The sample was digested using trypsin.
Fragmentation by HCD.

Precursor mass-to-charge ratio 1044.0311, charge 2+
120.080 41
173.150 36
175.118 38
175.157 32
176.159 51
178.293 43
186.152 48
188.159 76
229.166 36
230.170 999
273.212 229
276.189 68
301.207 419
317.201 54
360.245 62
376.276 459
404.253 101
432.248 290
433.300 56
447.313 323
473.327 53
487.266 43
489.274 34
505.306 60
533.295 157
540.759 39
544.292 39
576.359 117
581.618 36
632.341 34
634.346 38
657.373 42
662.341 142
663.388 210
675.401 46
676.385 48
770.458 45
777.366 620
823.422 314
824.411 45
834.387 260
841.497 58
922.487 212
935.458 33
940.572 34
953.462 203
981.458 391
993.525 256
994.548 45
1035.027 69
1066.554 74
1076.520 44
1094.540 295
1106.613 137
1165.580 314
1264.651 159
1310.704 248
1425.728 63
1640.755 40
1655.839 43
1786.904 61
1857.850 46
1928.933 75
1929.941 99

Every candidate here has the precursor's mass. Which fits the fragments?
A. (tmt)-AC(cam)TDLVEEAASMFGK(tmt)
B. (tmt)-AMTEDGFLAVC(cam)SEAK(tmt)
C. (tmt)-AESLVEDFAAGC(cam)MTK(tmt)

B = (tmt)-AMTEDGFLAVC(cam)SEAK(tmt). Ion types: b and y; matched: 3 for A, 21 for B and 2 for C.

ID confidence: 0.99
Assigned peaks:
imm. F 120.080
cleaved tag 230.170
a1 273.212
b1 301.207
y1 376.276
a2 404.253
b2 432.248
y2 447.313
a3 505.306
b3 533.295
y3 576.359
a4 634.346
b4 662.341
y4 663.388
b5 777.366
y5 823.422
b6 834.387
y6 922.487
a7 953.462
b7 981.458
y7 993.525
parent-18(2+) 1035.027
b8-18 1076.520
b8 1094.540
y8 1106.613
b9 1165.580
b10 1264.651
y10 1310.704
y11 1425.728
b13 1640.755